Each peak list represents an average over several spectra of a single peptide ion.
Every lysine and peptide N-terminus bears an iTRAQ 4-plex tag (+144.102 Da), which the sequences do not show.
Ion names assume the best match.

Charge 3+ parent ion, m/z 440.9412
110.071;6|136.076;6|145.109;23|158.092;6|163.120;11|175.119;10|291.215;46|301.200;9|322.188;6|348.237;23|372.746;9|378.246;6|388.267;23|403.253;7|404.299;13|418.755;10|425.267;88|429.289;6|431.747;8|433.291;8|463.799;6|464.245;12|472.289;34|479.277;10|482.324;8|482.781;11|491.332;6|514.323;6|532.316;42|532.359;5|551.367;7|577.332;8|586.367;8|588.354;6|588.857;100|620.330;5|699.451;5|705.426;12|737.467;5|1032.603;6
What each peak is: {"y1 +R": 175.119, "y4 +STT": 464.245, "y5 +L": 577.332, "y6 2+ +K": 425.267, "y7 2+ +D": 482.781, "y7 3+": 322.188, "y8 2+ +V": 532.316, "b3 +LVD": 472.289, "b4 2+ +K": 372.746, "b5 2+ +L": 429.289, "y1-NH3": 158.092, "b6-H2O 2+": 463.799, "b7-H2O 2+": 514.323, "DKLS internal": 588.354, "tag ion": 145.109}
Peptide: LVDKLSTTR
Posterior probability: 99%
PTMs: only the fixed ones | Molecular formula: C52[13C]6H105N15[15N]2O17 | Calculated mass: 1319.8016 Da | Share of listed intensity explained: 44% | Cleavages seen: 6 of 8 | Order taken from the database: S6-T8

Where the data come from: Source species: Plasmodium falciparum. Fragment ions were generated by HCD.